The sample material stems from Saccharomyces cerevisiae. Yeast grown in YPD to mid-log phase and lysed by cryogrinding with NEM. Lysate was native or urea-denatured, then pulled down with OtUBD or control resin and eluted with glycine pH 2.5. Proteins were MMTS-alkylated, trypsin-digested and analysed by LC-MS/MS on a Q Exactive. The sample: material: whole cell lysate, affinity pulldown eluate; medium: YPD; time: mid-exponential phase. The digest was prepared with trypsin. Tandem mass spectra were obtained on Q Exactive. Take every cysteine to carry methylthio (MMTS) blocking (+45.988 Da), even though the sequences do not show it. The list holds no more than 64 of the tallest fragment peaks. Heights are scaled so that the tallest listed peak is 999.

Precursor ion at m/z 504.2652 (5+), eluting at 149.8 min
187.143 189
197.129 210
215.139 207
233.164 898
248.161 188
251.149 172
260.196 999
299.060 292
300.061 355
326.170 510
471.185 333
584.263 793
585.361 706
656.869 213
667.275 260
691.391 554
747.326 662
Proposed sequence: IHACLYFIEPTGHYLKPLDLK (0.90)
Modified residues: only the fixed ones | Formula: C119H181N27O29S2 | Precursor mass error: -2.5 ppm | Cleavages seen: 7 of 20 | Species: Saccharomyces cerevisiae | Precursor neutral mass: 2516.290 Da | Residues whose order the peaks leave open: I1-H2, A3-C4, F7-E9, P10-K16, P17-D19, L20-K21
Ion assignments:
260.20 y2
585.36 y5
691.39 y12^2
251.15 b2
471.19 b4
584.26 b5
747.33 b6
326.17 int PLD